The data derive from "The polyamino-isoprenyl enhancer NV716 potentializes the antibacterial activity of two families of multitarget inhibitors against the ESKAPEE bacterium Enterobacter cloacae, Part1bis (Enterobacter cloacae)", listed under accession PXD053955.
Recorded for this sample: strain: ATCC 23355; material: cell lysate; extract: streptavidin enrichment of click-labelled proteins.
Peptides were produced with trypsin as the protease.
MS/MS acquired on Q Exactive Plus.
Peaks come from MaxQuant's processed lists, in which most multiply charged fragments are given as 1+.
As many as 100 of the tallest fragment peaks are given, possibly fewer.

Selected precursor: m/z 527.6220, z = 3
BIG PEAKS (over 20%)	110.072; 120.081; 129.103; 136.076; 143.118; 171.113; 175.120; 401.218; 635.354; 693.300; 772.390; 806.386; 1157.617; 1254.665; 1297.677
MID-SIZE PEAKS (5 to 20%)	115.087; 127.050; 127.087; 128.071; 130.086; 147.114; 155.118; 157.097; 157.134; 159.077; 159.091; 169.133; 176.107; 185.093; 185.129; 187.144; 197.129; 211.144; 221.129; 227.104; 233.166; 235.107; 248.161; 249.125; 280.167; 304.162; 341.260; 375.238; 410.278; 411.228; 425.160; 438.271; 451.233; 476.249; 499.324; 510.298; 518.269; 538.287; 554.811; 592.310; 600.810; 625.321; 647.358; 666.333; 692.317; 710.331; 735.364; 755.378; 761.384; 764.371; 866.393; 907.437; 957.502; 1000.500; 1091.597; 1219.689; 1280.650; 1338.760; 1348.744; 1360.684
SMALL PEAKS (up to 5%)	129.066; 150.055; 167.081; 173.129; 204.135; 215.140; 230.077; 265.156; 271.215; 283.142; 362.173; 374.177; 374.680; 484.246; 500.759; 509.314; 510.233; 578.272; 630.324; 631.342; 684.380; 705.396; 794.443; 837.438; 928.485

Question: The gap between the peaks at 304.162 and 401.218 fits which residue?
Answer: With a residue mass of 97.053, proline (P) matches the gap of 97.056.

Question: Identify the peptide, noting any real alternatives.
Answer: AVLPSLYK(+43.01)QHPER [good]

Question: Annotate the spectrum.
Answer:
immonium H: 110.07
immonium Y: 136.08
a2: 143.12
b2: 171.11
y1: 175.12
y2: 304.16
y3: 401.22
y7++: 500.76
y9++: 600.81
y5: 666.33
y6: 837.44
y7: 1000.50
y10-NH3: 1280.65
y10: 1297.68

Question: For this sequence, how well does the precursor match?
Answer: The theoretical value, m/z 527.6230, yields a relative error of -1.8 ppm.